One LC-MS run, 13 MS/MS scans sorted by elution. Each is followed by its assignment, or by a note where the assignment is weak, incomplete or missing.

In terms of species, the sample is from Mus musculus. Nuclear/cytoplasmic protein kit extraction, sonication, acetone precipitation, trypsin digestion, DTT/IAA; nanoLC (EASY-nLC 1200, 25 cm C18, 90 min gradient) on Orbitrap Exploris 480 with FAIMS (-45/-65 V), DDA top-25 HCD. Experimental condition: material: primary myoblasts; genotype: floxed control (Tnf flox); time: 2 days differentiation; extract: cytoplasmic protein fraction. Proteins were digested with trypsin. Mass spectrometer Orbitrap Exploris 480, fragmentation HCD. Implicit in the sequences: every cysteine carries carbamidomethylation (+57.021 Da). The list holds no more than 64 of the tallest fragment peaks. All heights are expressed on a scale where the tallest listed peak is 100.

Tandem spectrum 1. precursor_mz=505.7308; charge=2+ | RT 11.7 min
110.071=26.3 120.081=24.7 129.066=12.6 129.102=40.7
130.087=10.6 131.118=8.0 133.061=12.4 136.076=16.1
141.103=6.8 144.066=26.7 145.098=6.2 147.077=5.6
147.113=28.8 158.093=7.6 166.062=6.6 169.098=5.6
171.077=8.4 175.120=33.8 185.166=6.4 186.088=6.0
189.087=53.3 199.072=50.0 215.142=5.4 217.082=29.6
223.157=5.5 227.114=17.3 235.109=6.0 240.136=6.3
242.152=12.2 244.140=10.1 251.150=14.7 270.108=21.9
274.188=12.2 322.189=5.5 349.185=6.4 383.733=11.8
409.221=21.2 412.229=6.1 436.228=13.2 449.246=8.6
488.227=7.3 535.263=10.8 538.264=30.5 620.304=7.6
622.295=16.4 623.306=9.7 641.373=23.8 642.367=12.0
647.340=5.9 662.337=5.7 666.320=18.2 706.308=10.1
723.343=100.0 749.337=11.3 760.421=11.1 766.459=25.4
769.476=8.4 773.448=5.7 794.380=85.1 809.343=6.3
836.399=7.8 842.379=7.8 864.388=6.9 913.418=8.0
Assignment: DTAGQESFR, probability 0.99
Formula: C41H63N13O17
Explained intensity: 49%
Peak identities: 723.343: y6 | 794.380: y7 | 189.087: a2 | 199.072: b2-H2O | 175.120: y1 | 538.264: y4 | 217.082: b2 | 120.081: imm F | 270.108: b3-H2O | 409.221: y3 | 666.320: y5 | 129.066: internal-AG | 706.308: y6-NH3 | 158.093: y1-NH3 | 235.109: internal-SF | 186.088: internal-GQ | 322.189: y2

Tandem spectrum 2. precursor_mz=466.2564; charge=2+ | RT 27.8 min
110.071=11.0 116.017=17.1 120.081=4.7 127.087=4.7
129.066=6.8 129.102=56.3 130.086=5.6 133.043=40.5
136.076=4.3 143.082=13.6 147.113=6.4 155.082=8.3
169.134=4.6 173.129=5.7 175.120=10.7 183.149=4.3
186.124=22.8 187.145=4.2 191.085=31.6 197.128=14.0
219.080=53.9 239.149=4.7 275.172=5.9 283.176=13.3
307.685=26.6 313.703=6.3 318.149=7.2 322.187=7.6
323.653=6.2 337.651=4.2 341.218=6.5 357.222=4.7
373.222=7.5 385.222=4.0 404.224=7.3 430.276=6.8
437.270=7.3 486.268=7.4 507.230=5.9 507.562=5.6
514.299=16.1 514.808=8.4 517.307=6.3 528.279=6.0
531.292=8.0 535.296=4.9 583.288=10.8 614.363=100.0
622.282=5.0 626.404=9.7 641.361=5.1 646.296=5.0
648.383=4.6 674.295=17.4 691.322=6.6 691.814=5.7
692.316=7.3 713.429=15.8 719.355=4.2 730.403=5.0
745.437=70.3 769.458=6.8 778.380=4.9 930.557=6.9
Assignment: SMVPLTQR, probability 0.95
Formula: C39H70N12O12S
Explained intensity: 33%
Peak identities: 614.363: y5 | 219.080: b2 | 191.085: a2 | 307.685: y5^2+ | 713.429: y6 | 175.120: y1 | 404.224: y3 | 318.149: b3 | 517.307: y4 | 528.279: b5 | 357.222: y6^2+

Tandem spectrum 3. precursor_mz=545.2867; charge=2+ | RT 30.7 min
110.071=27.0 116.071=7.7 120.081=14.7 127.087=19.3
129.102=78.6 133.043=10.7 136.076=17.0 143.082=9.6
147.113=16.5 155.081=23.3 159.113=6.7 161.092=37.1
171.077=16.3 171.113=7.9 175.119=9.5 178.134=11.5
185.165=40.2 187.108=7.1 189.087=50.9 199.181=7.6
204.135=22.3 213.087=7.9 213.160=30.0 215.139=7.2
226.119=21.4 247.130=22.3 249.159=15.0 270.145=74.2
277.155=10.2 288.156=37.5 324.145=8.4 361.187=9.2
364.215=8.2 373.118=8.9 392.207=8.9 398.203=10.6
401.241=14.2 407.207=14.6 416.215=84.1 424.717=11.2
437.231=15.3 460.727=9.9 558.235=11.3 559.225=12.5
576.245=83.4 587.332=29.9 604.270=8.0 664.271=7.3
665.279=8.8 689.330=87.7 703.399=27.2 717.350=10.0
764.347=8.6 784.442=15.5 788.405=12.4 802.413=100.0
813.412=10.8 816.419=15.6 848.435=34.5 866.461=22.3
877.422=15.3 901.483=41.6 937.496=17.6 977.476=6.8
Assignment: TSVLICPDGK, probability 0.99
Formula: C46H80N12O16S
Explained intensity: 60%
Peak identities: 802.413: y7 | 689.330: y6 | 416.215: y4 | 576.245: y5 | 129.102: y1-H2O | 270.145: b3-H2O | 189.087: b2 | 901.483: y8 | 185.165: internal-VL-CO | 288.156: b3 | 161.092: a2 | 213.160: internal-VL | 204.135: y2 | 147.113: y1 | 171.077: b2-H2O | 401.241: b4 | 558.235: y5-H2O | 133.043: imm C(cam) | 398.203: y4-H2O | 373.118: internal-CPD | 213.087: internal-PD | 187.108: y2-NH3

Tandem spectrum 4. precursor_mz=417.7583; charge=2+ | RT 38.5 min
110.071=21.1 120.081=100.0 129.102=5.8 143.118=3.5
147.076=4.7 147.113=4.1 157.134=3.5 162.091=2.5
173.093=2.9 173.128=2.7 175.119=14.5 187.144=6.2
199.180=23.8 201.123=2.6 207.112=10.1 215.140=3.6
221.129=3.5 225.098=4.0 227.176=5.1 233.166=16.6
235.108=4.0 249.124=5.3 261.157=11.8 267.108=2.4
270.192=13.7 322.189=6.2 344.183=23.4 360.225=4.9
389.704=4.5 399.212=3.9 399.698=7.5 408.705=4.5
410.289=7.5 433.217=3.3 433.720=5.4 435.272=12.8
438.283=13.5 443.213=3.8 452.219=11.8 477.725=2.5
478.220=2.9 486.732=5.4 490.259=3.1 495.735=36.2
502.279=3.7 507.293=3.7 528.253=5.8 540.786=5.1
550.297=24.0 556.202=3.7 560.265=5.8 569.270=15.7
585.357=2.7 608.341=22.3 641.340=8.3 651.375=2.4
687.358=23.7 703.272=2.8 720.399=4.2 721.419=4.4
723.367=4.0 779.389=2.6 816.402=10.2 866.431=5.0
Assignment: LITFVNK, probability 0.90
Formula: C40H67N9O10
Explained intensity: 31%
Peak identities: 120.081: imm F | 199.180: a2 | 608.341: y5 | 261.157: y2 | 129.102: y1-H2O | 227.176: b2 | 360.225: y3 | 721.419: y6 | 147.113: y1 | 507.293: y4

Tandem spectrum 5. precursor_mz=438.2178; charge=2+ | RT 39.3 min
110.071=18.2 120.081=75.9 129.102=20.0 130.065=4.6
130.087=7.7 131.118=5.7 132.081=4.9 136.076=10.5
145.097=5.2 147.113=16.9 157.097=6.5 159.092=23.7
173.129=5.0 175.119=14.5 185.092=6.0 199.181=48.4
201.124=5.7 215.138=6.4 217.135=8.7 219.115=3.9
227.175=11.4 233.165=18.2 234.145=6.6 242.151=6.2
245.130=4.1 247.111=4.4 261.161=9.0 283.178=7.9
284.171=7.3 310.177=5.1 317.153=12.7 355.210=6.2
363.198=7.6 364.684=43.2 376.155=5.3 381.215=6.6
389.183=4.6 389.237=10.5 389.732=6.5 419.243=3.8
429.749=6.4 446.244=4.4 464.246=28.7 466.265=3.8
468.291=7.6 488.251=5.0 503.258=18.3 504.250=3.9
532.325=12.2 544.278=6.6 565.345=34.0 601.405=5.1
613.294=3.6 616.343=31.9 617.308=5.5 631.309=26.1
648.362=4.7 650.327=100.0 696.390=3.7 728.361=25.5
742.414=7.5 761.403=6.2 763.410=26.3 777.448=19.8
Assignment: FPSYFSK, probability 0.99
Formula: C44H58N8O11
Explained intensity: 30%
Peak identities: 120.081: imm F | 364.684: y6^2+ | 631.309: y5 | 728.361: y6 | 129.102: y1-H2O | 147.113: y1 | 136.076: imm Y | 217.135: a2 | 130.087: y1-NH3 | 381.215: y3 | 544.278: y4 | 234.145: y2 | 245.130: b2 | 613.294: y5-H2O

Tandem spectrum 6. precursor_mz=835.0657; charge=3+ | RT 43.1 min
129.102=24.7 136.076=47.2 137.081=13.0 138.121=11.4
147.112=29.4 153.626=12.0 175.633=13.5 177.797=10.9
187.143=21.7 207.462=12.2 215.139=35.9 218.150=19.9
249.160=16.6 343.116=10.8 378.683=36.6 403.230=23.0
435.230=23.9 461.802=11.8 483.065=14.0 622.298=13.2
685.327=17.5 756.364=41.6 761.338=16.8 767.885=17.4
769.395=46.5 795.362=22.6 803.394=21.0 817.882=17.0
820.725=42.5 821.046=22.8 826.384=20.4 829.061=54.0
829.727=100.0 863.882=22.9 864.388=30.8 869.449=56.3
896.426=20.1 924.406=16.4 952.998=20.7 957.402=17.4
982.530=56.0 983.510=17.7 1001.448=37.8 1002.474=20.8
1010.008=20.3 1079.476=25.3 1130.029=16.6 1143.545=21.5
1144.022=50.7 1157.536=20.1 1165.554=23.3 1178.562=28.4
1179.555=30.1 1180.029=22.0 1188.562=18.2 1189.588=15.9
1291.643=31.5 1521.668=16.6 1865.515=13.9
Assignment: TSRPENAIIYSNNEDFQVGQAK with a sodium ion in place of a proton (+21.982 Da) (unlocalised), probability 0.90
Peak identities: 869.449: b8 | 982.530: b9 | 829.061: p-H2O^3+ | 136.076: imm Y | 756.364: b7 | 1001.448: b17^2+ | 378.683: b7^2+ | 864.388: b15^2+ M+1 | 147.112: y1 | 1079.476: b19^2+ | 129.102: y1-H2O | 435.230: b8^2+ | 403.230: y4 | 863.882: b15^2+ | 1143.545: b20^2+ | 1157.536: y10 | 218.150: y2 | 685.327: b6 | 817.882: y14^2+ | 761.338: y13^2+ | 1521.668: y13 | 137.081: imm Y M+1

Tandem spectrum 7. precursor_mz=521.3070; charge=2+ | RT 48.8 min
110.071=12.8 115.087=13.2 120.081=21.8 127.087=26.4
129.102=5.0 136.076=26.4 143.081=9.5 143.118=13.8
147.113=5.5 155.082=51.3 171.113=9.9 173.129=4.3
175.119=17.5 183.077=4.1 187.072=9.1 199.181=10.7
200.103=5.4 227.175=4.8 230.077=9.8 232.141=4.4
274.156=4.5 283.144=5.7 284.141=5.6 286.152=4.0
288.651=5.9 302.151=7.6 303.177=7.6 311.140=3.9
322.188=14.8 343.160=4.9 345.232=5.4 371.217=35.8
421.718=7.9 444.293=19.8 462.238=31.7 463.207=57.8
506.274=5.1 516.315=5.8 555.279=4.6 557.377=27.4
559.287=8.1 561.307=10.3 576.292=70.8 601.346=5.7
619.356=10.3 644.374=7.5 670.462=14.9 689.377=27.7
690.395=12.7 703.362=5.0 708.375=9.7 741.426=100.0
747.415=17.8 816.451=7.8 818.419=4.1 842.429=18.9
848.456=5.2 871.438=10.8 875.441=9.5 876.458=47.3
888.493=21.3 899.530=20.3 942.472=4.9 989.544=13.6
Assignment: AAN(+0.98)NLIVLGR, probability 0.60 or AANN(+0.98)LIVLGR, probability 0.25
Same sequence; the site is what is uncertain.
Peak identities (best match): 557.377: y5 | 899.530: y8 | 444.293: y4 | 175.119: y1 | 670.462: y6 | 115.087: a2 | 143.081: b2 | 232.141: y2

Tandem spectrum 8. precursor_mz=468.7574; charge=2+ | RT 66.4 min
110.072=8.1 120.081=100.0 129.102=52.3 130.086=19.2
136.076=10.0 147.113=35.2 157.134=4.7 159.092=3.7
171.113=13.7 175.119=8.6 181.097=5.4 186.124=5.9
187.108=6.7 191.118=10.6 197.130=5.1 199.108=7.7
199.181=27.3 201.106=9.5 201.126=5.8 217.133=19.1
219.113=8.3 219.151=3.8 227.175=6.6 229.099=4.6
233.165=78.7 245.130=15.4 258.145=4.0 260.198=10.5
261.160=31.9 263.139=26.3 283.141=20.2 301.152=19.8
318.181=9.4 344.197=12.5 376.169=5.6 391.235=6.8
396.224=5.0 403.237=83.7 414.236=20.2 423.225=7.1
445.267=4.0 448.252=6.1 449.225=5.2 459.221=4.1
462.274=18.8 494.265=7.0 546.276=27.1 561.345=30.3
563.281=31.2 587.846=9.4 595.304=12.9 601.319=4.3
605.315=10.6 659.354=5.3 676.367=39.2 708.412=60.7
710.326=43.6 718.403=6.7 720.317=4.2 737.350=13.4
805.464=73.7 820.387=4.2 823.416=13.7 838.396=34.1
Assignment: MPFVAMIK, probability 0.99
Formula: C44H73N9O9S2
Explained intensity: 51%
Peak identities: 120.081: imm F | 403.237: y7^2+ | 805.464: y7 | 708.412: y6 | 129.102: y1-H2O | 147.113: y1 | 561.345: y5 | 546.276: b5 | 130.086: y1-NH3 | 217.133: internal-PF-CO | 462.274: y4 | 245.130: internal-PF | 171.113: internal-VA | 344.197: internal-PFV | 260.198: y2 | 201.106: a2 | 318.181: internal-FVA | 391.235: y3 | 376.169: b3 | 449.225: internal-FVAM | 229.099: b2

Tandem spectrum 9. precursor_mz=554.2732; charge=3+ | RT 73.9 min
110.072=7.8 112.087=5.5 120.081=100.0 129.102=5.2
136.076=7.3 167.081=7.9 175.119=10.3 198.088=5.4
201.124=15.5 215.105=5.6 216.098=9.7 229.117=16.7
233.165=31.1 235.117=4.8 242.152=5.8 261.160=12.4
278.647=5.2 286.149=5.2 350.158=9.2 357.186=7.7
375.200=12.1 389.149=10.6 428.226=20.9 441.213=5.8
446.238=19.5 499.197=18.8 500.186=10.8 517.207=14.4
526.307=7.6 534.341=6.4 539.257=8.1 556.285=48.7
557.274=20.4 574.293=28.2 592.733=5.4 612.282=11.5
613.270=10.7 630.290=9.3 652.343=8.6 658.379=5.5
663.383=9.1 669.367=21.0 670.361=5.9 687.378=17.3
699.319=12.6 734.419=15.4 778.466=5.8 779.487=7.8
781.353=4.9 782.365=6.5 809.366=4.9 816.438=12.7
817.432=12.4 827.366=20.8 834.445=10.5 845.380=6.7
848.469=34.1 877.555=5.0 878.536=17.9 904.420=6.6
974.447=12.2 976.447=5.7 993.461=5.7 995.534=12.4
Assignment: QMEQISQFLQAAE(-18.01)R, probability 0.80 or QMEQIS(-18.01)QFLQAAER, probability 0.05
Same sequence; the site is what is uncertain.
Peak identities (best match): 120.081: imm F | 556.285: y5 | 233.165: internal-FL-CO | 669.367: y6 | 428.226: y4 | 827.366: b7-H2O | 499.197: b4-H2O | 201.124: internal-IS | 517.207: b4 | 816.438: y7 | 699.319: b6-H2O | 261.160: internal-FL | 974.447: b8-H2O | 612.282: b5-H2O | 500.186: b4-NH3 | 613.270: b5-NH3 | 389.149: b3 | 175.119: y1 | 216.098: internal-SQ | 630.290: b5 | 652.343: y6-NH3 | 539.257: y5-NH3 | 357.186: y3 | 845.380: b7 | 242.152: internal-QI | 112.087: imm R-NH3 | 198.088: internal-SQ-H2O | 286.149: y2 | 278.647: y5^2+

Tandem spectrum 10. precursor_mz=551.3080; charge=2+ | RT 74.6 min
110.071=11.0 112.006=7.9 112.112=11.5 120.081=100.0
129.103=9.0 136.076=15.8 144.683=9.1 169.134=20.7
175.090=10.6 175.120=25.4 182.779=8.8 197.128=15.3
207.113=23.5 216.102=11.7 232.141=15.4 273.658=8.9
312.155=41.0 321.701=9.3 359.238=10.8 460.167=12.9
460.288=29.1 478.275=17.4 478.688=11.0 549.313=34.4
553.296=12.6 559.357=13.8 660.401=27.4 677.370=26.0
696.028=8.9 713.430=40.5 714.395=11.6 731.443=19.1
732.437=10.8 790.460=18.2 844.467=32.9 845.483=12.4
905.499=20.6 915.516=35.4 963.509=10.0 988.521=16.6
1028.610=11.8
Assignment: (+26.02)-IGDLQAFVGR, probability 0.65
Peak identities: 120.081: imm F | 312.155: b3 | 549.313: y5 | 677.370: y6 | 175.120: y1 | 169.134: a2 | 905.499: y8 | 790.460: y7 | 478.275: y4 | 232.141: y2 | 197.128: b2 | 553.296: b5 | 112.112: a1

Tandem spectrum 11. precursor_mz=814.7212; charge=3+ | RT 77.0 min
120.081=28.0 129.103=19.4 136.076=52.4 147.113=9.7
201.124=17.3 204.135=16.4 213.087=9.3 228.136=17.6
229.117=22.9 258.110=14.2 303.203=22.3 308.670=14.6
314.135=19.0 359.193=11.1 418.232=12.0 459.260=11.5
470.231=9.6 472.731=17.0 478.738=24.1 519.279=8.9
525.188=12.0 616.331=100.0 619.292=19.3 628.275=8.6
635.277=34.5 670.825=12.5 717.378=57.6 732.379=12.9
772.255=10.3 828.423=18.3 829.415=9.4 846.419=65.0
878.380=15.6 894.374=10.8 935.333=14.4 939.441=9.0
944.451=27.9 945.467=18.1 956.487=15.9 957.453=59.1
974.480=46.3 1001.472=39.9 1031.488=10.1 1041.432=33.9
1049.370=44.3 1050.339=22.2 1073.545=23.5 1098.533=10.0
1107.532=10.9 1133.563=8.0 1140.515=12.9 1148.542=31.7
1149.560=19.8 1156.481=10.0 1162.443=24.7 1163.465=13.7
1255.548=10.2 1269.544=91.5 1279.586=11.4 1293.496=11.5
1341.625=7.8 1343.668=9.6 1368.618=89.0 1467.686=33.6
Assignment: LDYSYDHFLDVVQETPTDVGK isolated at M+1, probability 0.99
Formula: C110H161N25O38
Explained intensity: 64%
Peak identities: 616.331: y6 | 1269.544: b10 | 1368.618: b11 | 846.419: y8 | 957.453: y9-NH3 | 717.378: y7 | 136.076: imm Y | 974.480: y9 | 635.277: b10^2+ | 1041.432: b8 | 1467.686: b12 | 120.081: imm F | 478.738: y9-H2O^2+ | 1073.545: y10 | 229.117: b2 | 303.203: y3 | 129.103: y1-H2O | 314.135: internal-PTD | 828.423: y8-H2O | 228.136: internal-VQ | 201.124: a2 | 204.135: y2 | 308.670: y6^2+ | 258.110: internal-QE | 418.232: y4 | 359.193: y7^2+ | 894.374: b7 | 147.113: y1 | 519.279: y5

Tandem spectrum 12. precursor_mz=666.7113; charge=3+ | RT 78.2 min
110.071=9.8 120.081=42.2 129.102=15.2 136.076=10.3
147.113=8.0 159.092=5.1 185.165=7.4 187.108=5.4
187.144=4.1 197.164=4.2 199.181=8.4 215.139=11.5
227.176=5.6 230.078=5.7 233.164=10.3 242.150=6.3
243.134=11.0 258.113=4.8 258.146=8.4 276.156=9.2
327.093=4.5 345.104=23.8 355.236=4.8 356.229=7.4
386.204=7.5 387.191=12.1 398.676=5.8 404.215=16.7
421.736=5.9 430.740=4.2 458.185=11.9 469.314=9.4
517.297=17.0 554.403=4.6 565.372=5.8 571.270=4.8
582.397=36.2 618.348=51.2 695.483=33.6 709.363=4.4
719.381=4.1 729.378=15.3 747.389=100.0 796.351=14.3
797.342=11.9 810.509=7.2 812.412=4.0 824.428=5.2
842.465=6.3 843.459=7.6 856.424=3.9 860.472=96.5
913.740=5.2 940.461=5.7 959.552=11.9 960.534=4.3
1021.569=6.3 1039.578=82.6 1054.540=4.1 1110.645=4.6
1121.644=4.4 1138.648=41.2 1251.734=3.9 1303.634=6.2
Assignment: KVQLLLN(+0.98)GGDVLETLQEK, probability 0.99
Formula: C88H152N22O30
Explained intensity: 76%
Peak identities: 747.389: y6 | 860.472: y7 | 1039.578: b10 | 618.348: y5 | 1138.648: b11 | 582.397: b5 | 695.483: b6 | 345.104: internal-N(+0.98)GGD | 517.297: y4 | 404.215: y3 | 729.378: y6-H2O | 129.102: y1-H2O | 387.191: y3-NH3 | 215.139: internal-TL | 243.134: internal-LE | 469.314: b4 | 276.156: y2 | 199.181: internal-LL-CO | 258.146: y2-H2O | 147.113: y1 | 386.204: y3-H2O | 356.229: b3 | 810.509: b7 | 1021.569: b10-H2O | 842.465: y7-H2O | 242.150: internal-QL | 1303.634: y12 | 421.736: y7-H2O^2+ | 565.372: b5-NH3 | 230.078: internal-N(+0.98)GG | 227.176: internal-LL | 355.236: internal-QLL | 554.403: a5 | 430.740: y7^2+ | 187.144: internal-TL-CO | 1251.734: b12

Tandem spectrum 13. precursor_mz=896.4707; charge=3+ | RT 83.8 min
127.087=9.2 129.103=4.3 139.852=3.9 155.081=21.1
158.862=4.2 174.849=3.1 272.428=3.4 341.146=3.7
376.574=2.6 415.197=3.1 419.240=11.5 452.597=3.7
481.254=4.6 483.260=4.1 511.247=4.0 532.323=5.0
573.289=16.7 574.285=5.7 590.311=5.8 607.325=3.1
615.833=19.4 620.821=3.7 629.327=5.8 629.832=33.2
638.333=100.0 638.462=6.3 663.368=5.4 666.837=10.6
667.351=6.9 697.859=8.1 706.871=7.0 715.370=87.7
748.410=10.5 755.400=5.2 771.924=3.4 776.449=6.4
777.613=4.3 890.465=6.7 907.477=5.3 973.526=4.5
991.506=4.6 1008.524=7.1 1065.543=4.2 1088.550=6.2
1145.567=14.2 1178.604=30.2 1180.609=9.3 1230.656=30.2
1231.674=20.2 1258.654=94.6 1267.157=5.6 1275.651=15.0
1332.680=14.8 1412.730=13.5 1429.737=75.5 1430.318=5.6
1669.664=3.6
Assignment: GPP(+15.99)GRPGLPGADGLPGPP(+15.99)GTMLMLPFR, probability 0.65
Peak identities: 638.333: y11^2+ | 1258.654: b14 | 715.370: y13^2+ | 1429.737: y13 | 629.832: b14^2+ | 1230.656: a14 | 1178.604: y10 | 155.081: b2 | 573.289: b13^2+ | 1275.651: y11 | 1332.680: y12 | 1145.567: b13 | 1412.730: b16 | 419.240: y3 | 666.837: y12^2+ | 748.410: b8 | 127.087: a2 | 697.859: b16-H2O^2+ | 1008.524: y8 | 706.871: b16^2+ | 890.465: p-H2O^3+ | 776.449: y6 | 1088.550: b12 | 629.327: y11-H2O^2+ | 1267.157: y25^2+ | 663.368: y5 | 907.477: y7 | 755.400: b17^2+ | 532.323: y4 | 991.506: y8-NH3 | 481.254: b5 | 973.526: b11 | 511.247: internal-PGADGL | 341.146: internal-PGAD | 620.821: b14-H2O^2+